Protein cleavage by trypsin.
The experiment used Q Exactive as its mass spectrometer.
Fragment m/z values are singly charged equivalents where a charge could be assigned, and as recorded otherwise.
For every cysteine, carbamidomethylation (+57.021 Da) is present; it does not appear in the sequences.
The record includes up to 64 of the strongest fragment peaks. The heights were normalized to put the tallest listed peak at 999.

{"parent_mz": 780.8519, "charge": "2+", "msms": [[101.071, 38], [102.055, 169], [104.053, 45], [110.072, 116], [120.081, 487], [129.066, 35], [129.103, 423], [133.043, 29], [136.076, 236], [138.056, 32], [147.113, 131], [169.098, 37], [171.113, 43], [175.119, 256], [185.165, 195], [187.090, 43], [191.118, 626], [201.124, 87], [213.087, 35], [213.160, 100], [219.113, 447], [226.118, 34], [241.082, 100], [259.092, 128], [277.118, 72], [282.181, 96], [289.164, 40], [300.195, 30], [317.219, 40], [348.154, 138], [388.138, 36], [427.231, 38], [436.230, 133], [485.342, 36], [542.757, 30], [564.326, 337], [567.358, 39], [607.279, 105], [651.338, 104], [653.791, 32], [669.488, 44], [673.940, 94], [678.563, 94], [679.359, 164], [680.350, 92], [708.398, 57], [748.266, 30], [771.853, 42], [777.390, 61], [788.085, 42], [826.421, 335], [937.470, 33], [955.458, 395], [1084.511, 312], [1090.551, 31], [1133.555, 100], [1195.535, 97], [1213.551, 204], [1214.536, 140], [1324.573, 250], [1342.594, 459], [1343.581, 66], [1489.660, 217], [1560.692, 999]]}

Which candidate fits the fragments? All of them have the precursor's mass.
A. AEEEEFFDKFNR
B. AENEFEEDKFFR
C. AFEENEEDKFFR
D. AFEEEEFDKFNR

D.

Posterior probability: 99%
Interpreted peaks:
- 175.119: y1
- 289.164: y2
- 436.230: y3
- 564.326: y4
- 679.359: y5
- 826.421: y6
- 955.458: y7
- 1084.511: y8
- 542.757: y8 2+
- 1213.551: y9
- 607.279: y9 2+
- 1342.594: y10
- 1489.660: y11
- 219.113: b2
- 348.154: b3
- 1195.535: y9-H2O
- 1324.573: y10-H2O
- 191.118: a2
- 771.853: prec-H2O 2+
- 1560.692: prec
- 241.082: int. EE-H2O
- 259.092: int. EE
- 277.118: int. FE
- 388.138: int. EEE
- 102.055: Imm-E
- 120.081: Imm-F